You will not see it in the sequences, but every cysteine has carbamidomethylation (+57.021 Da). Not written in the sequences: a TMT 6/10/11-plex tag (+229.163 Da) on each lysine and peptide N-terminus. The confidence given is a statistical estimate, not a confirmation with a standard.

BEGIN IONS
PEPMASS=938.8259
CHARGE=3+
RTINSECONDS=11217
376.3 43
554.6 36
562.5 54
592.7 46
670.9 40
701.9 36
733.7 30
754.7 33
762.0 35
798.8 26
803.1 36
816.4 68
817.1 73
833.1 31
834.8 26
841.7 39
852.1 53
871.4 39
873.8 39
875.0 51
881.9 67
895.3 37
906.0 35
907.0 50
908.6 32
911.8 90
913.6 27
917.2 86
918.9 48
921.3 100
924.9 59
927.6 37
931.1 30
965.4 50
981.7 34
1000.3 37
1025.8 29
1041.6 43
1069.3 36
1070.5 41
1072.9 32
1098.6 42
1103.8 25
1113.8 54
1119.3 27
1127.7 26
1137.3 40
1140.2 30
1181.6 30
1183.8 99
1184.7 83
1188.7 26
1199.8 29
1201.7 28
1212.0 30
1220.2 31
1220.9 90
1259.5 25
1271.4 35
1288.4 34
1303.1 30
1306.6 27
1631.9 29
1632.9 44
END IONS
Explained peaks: y1 (376.3), y2 (562.5), y12 (1631.9), y12 2+ (816.4), y13 2+ (852.1), b6 (965.4), b8 (1183.8), b12 2+ (803.1), y9-NH3 (1306.6), b8 iso1 (1184.7)
Putative peptide: FM[+15.9949]VQTIFAPPNISDM[+15.9949]EAVWK (prob. 0.90)
Calculated monoisotopic mass: 2813.4538 Da | Error: +0.7 ppm | Intensity explained: 20% | Backbone bonds with an ion: 6 of 19 | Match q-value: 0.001 | Organism: Mus musculus | Precursor neutral mass: 2813.456 Da | Residues whose order the peaks leave open: F1-I6, P9-I12, S13-V18

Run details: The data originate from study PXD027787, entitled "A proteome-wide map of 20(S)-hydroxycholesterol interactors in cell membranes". The sample originates from Mus musculus. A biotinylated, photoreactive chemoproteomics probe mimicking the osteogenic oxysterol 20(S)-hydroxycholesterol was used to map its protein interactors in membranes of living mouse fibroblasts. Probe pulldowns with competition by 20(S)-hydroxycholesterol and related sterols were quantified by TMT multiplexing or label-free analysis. The proteins were cleaved with trypsin. Spectra were acquired by CID fragmentation. Fragment tolerance: 0.5 m/z.